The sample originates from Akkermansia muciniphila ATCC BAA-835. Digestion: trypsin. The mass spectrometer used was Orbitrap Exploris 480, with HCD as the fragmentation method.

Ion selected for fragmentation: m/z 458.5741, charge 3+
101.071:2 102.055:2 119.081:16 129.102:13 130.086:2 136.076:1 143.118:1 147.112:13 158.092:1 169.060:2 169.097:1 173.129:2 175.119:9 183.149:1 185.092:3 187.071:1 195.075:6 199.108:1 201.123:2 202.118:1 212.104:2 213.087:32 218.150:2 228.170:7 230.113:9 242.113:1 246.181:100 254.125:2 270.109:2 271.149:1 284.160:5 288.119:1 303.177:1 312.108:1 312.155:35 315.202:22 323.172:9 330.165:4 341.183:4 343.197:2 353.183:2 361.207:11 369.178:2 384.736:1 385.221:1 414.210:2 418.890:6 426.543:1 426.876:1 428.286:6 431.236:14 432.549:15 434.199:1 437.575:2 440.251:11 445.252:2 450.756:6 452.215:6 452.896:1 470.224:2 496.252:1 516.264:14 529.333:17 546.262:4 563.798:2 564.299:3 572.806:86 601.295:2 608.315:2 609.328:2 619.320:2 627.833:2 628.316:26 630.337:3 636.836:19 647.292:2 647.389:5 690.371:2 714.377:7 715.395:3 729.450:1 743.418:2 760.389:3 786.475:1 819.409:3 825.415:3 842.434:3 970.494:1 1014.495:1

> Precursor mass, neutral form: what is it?
1372.700 Da = 3 × (m/z − 1.00728).

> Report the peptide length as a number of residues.
Peptide length = 11 residues.

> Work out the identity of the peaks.
101.071 [imm Q], 158.092 [y1-NH3], 175.119 [y1], 202.118 [a2], 212.104 [b2-H2O], 213.087 [b2-NH3], 230.113 [b2], 303.177 [y2], 312.155 [LTD-H2O internal], 315.202 [a3], 330.165 [LTD internal], 343.197 [b3], 385.221 [LDR internal], 414.210 [y3-NH3], 431.236 [y3], 452.896 [p-NH3^3+], 516.264 [y8^2+], 546.262 [y4], 563.798 [y9-H2O^2+], 572.806 [y9^2+], 627.833 [y10-H2O^2+], 636.836 [y10^2+], 760.389 [y6], 1014.495 [y8-NH3]

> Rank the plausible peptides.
{"TQLDRLTDQQR": 0.90}
Likely co-fragmented peptide: EGTVTLPAK [z=2] - 147.112 [y1], 187.071 [b2], 218.150 [y2], 288.119 [b3], 428.286 [y4], 529.333 [y5], 729.450 [y7], 786.475 [y8]